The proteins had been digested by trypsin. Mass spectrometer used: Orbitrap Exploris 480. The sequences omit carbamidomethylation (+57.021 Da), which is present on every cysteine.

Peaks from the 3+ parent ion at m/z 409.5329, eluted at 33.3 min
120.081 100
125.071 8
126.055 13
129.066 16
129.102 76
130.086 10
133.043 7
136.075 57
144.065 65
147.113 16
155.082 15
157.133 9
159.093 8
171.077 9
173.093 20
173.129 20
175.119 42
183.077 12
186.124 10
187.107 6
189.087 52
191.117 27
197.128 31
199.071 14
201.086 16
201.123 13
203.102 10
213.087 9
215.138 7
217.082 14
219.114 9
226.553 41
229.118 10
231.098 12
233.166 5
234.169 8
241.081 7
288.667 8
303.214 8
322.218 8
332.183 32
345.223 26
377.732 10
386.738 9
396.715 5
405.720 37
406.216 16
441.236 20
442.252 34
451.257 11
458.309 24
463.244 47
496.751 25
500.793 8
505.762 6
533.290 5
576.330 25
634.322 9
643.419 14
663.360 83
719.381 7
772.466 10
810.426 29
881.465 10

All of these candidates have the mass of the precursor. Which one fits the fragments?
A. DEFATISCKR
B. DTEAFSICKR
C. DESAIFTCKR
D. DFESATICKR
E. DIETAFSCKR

Answer: B

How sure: 99%
Interpreted peaks: 120.08 -> immonium F, 133.04 -> immonium C(cam), 173.09 -> internal EA-CO, 173.13 -> internal SI-CO, 175.12 -> y1, 183.08 -> internal EA-H2O, 189.09 -> a2, 191.12 -> internal AF-CO, 199.07 -> b2-H2O, 201.09 -> internal EA, 201.12 -> internal SI, 203.10 -> internal TE-CO, 213.09 -> internal TE-H2O, 217.08 -> b2, 219.11 -> internal AF, 231.10 -> internal TE, 288.67 -> y4^2, 303.21 -> y2, 332.18 -> y5^2, 396.72 -> y6-H2O^2, 405.72 -> y6^2, 441.24 -> y7^2, 463.24 -> y3, 496.75 -> y8-H2O^2, 505.76 -> y8^2, 576.33 -> y4, 663.36 -> y5, 810.43 -> y6, 881.47 -> y7